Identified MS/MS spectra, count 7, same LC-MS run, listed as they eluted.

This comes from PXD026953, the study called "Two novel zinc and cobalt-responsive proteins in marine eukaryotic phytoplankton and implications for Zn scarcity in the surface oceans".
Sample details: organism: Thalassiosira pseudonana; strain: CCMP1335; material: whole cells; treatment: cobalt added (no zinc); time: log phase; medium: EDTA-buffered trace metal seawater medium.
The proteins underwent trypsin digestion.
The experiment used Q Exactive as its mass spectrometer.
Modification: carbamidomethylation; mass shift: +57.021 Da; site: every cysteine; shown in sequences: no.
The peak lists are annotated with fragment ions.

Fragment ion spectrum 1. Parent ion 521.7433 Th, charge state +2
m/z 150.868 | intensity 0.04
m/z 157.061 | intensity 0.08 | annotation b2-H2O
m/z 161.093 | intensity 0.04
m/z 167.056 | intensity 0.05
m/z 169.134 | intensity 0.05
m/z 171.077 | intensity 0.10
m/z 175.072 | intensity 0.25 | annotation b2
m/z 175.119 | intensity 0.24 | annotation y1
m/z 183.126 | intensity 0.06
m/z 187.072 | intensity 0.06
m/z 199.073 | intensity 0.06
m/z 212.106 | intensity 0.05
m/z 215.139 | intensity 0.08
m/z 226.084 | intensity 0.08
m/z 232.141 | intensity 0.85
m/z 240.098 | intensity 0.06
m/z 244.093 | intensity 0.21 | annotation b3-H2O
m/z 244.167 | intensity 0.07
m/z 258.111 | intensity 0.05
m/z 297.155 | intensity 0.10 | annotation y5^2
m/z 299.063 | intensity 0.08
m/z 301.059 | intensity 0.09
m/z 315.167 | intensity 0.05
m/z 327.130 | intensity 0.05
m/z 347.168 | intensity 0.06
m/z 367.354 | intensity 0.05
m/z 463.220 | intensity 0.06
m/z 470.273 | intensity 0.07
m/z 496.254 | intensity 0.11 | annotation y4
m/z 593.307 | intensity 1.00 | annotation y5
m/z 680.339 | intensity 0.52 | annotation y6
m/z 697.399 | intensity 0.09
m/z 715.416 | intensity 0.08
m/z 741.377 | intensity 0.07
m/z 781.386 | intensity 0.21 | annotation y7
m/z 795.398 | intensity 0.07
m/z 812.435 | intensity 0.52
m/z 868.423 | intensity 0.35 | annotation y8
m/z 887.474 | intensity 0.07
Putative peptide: SSSTSPSSFR (very high, 99%)

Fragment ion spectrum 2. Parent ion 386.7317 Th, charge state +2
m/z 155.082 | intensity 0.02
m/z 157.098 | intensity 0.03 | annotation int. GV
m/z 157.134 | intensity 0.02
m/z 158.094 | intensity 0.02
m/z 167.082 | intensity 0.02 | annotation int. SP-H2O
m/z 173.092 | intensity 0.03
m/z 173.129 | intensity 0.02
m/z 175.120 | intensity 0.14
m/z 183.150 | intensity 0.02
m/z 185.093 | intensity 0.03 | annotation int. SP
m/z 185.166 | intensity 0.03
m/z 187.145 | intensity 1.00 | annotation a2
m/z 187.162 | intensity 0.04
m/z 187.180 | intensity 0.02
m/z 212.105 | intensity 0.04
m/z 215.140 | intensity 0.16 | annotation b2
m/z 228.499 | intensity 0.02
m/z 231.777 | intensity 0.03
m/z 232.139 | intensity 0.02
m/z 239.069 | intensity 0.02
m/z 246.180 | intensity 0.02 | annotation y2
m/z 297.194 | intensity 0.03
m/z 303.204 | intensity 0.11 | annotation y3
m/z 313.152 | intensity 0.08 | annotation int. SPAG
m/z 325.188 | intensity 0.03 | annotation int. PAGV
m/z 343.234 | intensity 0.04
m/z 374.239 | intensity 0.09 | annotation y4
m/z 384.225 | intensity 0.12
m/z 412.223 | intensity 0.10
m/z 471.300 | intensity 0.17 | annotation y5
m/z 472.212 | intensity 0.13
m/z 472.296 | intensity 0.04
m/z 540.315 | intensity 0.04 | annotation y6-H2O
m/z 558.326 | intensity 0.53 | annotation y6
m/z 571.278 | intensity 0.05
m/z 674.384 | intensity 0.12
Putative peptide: TLSPAGVK (very high, 99%)

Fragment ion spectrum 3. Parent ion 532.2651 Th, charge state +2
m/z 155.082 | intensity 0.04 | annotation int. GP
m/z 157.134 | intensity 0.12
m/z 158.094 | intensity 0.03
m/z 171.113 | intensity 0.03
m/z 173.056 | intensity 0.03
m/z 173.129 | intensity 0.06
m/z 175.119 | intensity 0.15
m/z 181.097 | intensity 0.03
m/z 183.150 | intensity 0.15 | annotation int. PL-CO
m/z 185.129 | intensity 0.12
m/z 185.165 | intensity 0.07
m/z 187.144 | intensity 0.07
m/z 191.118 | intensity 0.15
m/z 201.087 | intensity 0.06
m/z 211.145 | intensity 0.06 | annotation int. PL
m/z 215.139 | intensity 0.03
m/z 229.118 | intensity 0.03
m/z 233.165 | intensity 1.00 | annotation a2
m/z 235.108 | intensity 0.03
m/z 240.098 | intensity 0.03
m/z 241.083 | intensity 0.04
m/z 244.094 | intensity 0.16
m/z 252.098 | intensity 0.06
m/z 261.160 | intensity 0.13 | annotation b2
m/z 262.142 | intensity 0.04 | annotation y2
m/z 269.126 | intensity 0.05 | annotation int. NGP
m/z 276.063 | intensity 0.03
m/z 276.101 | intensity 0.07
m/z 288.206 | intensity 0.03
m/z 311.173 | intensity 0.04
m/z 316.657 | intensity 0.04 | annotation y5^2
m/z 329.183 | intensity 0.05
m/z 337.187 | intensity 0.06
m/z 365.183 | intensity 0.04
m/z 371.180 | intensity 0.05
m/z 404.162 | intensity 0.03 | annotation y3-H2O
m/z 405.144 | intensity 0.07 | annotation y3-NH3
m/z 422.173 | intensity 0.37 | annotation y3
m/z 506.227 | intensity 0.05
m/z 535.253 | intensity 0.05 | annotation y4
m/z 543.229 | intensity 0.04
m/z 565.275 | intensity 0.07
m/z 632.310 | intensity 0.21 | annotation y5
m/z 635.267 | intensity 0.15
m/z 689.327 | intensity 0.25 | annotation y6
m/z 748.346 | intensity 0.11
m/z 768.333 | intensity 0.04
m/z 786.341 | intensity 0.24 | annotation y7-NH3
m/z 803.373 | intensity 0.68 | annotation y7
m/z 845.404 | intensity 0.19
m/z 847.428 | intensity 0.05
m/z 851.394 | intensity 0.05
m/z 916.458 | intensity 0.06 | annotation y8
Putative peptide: FINGPLCDK (very high, 99%)

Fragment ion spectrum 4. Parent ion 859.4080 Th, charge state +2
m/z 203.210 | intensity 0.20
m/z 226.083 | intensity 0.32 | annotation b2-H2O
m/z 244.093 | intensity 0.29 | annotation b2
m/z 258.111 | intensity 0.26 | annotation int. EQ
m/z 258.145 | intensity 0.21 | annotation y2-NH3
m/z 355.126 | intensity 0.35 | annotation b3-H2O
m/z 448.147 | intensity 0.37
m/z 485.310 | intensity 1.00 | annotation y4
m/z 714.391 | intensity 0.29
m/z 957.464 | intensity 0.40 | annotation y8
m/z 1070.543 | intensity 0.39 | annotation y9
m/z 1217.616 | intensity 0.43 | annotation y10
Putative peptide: ENEQFLNEDNPLQK (high, 90%)

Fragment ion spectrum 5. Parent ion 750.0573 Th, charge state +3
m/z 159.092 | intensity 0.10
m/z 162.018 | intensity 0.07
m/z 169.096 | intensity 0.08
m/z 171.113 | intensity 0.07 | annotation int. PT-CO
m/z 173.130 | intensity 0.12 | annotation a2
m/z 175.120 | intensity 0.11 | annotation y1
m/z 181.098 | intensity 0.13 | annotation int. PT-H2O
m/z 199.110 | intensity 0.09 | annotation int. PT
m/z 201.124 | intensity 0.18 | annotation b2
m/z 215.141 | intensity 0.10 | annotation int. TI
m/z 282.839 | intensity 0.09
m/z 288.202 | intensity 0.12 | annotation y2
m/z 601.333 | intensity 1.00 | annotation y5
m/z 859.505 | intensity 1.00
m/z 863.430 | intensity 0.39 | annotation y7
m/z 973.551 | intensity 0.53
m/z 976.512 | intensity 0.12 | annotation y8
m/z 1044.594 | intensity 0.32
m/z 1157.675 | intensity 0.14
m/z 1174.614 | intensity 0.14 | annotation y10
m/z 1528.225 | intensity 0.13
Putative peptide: LSLDGNTILM[+15.9949]PTIFDPSELR (high, 90%)

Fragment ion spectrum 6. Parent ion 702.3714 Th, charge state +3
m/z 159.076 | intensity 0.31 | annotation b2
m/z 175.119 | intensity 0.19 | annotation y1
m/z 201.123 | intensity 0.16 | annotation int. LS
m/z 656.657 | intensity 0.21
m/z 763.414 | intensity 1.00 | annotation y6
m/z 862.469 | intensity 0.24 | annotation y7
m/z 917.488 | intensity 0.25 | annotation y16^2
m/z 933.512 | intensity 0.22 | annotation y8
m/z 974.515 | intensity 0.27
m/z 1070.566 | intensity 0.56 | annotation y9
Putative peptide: SALSDATYIIHAVPVQYTR (high, 90%)

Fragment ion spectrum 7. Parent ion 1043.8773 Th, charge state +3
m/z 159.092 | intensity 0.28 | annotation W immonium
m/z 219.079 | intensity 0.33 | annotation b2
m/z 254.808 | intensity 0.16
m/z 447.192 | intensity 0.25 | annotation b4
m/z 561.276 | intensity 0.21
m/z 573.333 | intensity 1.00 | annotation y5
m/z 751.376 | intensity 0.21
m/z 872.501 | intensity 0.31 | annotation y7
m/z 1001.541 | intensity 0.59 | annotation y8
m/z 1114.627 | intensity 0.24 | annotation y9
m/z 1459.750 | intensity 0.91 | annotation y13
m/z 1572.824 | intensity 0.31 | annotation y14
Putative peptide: AM[+15.9949]VELPAVGWLQFVLGCGAIEWLGQQIK (high, 90%)